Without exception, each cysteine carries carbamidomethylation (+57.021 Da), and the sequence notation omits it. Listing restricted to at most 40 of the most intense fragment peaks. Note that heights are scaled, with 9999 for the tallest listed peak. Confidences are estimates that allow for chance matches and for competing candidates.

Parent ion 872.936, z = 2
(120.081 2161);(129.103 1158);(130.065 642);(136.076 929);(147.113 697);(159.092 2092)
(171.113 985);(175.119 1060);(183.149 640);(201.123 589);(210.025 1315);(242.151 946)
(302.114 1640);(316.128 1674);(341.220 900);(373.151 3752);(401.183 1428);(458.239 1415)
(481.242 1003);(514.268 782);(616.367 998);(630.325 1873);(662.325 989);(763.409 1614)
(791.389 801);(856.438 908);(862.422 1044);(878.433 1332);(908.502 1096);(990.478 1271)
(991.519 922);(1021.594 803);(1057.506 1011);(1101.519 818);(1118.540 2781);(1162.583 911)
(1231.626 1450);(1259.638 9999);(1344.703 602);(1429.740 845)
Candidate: WEGLPGNLDAAVYSPR [almost certain, 99%]
Modified residues: none | Molecular formula: C79H117N21O24 | Bond coverage: 8 of 15 | Protein match: Matrix metalloproteinase-19 (MMP19, Q99542) | Residues: 330-345 | Species: Homo sapiens | Order not fixed by the main ion series: W1-E2, G6-N7, A10-P15
Matched peaks:
imm Y 136.076
imm W 159.092
int GL 171.113
y1 175.119
int AAV 242.151
b2 316.128
b3 373.151
y12 2+ 630.325
y7 763.409
y8 878.433
y9 991.519
y11 1162.583
y12 1259.638
y14 1429.740

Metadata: Sample from Homo sapiens. Which fragmentation method? HCD.